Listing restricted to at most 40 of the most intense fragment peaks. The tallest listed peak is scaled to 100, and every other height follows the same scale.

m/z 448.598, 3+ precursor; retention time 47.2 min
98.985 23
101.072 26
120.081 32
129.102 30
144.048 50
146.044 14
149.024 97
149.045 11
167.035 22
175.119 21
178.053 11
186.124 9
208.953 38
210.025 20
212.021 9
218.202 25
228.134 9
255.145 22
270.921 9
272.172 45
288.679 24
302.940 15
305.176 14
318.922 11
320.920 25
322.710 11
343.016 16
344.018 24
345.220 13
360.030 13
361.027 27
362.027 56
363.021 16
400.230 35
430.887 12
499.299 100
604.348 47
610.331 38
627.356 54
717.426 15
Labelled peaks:
mz,ion
175.12,y1
272.17,y2
400.23,y3
499.30,y4
627.36,y5
604.35,b6
717.43,b7
255.15,y2-NH3
610.33,y5-NH3
101.07,Imm-Q
120.08,Imm-F
Best match: LGKSAFLQVQPR, confident, 99%
Calculated monoisotopic mass: 1342.7721 Da; Intensity explained: 40%; Species: Homo sapiens; Precursor neutral mass: 1342.772 Da; Order taken from the database: L1-F6

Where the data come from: The sample material stems from Homo sapiens. The sample: strain: HEK293; material: cells; extract: FLAG immunoprecipitation. Cleaved with trypsin. Mass spectrometer Q Exactive HF, fragmentation HCD.